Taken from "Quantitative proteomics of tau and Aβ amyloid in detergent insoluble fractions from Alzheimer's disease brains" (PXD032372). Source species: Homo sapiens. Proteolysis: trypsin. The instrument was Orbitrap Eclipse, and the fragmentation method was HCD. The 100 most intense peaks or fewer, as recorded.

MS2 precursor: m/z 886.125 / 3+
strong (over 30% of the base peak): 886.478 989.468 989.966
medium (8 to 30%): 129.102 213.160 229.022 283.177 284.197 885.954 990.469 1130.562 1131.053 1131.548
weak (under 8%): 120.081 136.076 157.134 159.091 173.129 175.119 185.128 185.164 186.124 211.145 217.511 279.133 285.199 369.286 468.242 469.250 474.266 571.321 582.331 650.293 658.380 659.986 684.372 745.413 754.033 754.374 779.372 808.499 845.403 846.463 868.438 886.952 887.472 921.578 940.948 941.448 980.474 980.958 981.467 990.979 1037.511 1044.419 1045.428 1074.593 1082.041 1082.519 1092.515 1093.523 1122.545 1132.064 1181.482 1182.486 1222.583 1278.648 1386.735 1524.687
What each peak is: y1 +R (175.119), y5 (650.293), y8 +SC[Carbamidomethyl]F (1044.419), y9 +H (1181.482), y15 2+ (940.948), y16 2+ +P (989.468), y19 2+ +PGK (1130.562), b2 +VL (213.160), b3 +A (284.197), y16-NH3 2+ (980.958), a2 (185.164), internal LA-CO (157.134), internal LA (185.128), internal GK (186.124), internal LP (211.145), internal PGK (283.177), internal PPFLTQ (684.372), F immonium (120.081), b3 iso1 (285.199), y15 2+ iso1 (941.448), y16-NH3 2+ iso1 (981.467), y16 2+ iso1 (989.966), y16 2+ iso2 (990.469), y16 2+ iso3 (990.979), y8 iso1 (1045.428), y9 iso1 (1182.486)
Plausible peptides:
1. VLALPGKPPFLTQLHSC[Carbamidomethyl]FQTMDR 0.90
PTMs: carbamidomethylation on C17; Elemental formula: C120H190N32O32S2; Calculated monoisotopic mass: 2655.3665 Da; Bond coverage: 9 of 22; Protein match: Protein kinase C beta type (PRKCB, P05771); Residues: 393-415; Taxon: Homo sapiens; Measured neutral mass: 2655.353 Da
Likely interfering peptide: TAVKPTPIILTDQGM[Oxidation]DLTSLAVEAR (3+, m/z 886.14): y4 (474.266), b8 (808.499), y8 (846.463), b9 (921.578)